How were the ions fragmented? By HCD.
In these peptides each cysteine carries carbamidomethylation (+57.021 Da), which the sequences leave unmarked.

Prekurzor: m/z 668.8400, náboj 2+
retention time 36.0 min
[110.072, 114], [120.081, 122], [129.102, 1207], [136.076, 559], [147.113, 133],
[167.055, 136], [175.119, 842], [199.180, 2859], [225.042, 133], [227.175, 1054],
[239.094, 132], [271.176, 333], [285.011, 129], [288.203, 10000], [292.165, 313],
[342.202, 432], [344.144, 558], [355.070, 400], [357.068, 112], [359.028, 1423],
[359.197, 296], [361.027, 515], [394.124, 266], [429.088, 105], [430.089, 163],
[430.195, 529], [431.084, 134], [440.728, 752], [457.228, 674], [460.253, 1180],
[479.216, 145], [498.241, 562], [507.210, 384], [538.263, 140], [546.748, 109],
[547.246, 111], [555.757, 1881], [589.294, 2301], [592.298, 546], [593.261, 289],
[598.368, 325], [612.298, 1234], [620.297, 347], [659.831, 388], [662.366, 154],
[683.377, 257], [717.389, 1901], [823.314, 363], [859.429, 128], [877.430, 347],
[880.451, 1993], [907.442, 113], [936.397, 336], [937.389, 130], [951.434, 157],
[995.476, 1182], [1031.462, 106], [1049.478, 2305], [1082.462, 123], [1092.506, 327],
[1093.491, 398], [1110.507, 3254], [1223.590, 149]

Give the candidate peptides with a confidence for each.
LLDDYKEGDLR (near certain)

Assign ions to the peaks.
immonium Y 136.08
y1 175.12
a2 199.18
b2 227.18
y2-NH3 271.18
y2 288.20
internal YK 292.17
b3 342.20
internal LDD 344.14
y6++ 359.20
internal DDY 394.12
internal KEGD 430.20
y7++ 440.73
b4 457.23
y4 460.25
y8++ 498.24
internal LDDY 507.21
y9-H2O++ 546.75
y9-NH3++ 547.25
y9++ 555.76
y5 589.29
a5 592.30
y10++ 612.30
b5 620.30
p-H2O++ 659.83
y6 717.39
b7 877.43
y7 880.45
y8 995.48
b9-H2O 1031.46
b9 1049.48
y9 1110.51
y10 1223.59

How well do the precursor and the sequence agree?
The expected m/z is 668.8408, making the error -1.2 ppm.

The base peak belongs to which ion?
You are looking at y2 at m/z 288.203, which corresponds to the last 2 residues (LR), charge 1+.

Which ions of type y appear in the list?
y1, y2, y4, y5, y6, y7, y8, y9 and y10.